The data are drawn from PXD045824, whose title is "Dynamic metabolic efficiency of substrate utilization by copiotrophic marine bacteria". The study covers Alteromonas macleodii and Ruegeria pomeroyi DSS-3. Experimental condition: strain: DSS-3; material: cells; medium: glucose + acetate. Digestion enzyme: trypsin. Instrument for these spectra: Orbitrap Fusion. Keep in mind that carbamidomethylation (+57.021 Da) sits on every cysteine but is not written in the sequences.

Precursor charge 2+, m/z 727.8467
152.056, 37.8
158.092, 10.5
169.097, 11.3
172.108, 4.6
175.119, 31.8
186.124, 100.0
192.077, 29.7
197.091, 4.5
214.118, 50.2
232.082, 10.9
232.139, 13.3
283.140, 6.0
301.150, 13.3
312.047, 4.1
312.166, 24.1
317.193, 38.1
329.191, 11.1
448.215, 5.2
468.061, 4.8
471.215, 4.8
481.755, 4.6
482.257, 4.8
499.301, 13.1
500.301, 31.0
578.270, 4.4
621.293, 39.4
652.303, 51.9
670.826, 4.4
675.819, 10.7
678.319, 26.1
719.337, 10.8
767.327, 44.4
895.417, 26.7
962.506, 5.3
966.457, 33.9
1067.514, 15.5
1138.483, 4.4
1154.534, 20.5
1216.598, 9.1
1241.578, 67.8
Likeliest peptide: NVSSTAKDGYDAAR, secure
Molecular formula: C59H95N19O24
Calculated mass: 1453.6797 Da
Mass error: -0.6 ppm
Backbone bonds with an ion: 10 of 13
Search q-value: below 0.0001
Protein: Agmatinase, putative (SPO0678, Q5LVM2)
Location: 194-207
Taxon: Ruegeria pomeroyi
Identified fragments:
158.09,y1-NH3
175.12,y1
186.12,a2
197.09,b2-NH3
214.12,b2
283.14,b3-H2O
301.15,b3
317.19,y3
448.22,y8^2
471.22,b5-H2O
621.29,y12^2
652.30,y6
670.83,y13^2
719.34,p-NH3^2
767.33,y7
895.42,y8
966.46,y9
1067.51,y10
1138.48,b11
1154.53,y11
1241.58,y12